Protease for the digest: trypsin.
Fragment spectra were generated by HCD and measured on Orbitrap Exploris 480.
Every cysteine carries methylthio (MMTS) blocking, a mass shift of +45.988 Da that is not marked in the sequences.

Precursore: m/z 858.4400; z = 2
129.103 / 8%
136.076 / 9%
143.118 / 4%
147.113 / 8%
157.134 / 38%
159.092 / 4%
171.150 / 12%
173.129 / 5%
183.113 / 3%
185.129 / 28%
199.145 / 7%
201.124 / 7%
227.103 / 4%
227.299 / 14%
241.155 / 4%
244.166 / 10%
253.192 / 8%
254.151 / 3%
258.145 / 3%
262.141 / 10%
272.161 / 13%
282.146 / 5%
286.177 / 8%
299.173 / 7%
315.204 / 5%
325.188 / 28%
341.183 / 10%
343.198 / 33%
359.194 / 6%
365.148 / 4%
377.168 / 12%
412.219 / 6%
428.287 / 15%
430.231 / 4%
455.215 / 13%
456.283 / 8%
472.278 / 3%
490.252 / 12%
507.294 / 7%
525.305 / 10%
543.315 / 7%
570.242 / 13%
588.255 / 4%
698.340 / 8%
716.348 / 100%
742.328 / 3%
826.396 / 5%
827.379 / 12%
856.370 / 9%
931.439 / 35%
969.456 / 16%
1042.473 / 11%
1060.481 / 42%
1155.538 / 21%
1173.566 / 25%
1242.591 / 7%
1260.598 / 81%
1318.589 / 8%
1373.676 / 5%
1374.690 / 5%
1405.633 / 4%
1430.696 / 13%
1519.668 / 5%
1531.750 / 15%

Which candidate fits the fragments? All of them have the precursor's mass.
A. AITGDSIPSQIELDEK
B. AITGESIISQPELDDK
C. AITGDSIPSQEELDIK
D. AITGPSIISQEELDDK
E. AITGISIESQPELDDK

Option: E; peptide: AITGISIESQPELDDK.

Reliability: near certain, 99%
Annotation: 129.10: y1-H2O | 147.11: y1 | 157.13: a2 | 173.13: IS-CO internal | 183.11: IS-H2O internal | 185.13: b2 | 201.12: IS internal | 227.10: PE internal | 254.15: ITG-H2O internal | 258.15: GIS internal | 262.14: y2 | 272.16: ITG internal | 286.18: b3 | 315.20: a4 | 325.19: b4-H2O | 343.20: b4 | 359.19: TGIS internal | 377.17: y3 | 428.29: a5 | 455.22: PELD internal | 456.28: b5 | 490.25: y4 | 525.31: b6-H2O | 543.32: b6 | 570.24: PELDD internal | 698.34: y6-H2O | 716.35: y6 | 826.40: y7-H2O | 827.38: y7-NH3 | 931.44: y8 | 1042.47: y9-H2O | 1060.48: y9 | 1173.57: y10 | 1242.59: y11-H2O | 1260.60: y11 | 1373.68: y12 | 1374.69: y12 isotope | 1430.70: y13 | 1531.75: y14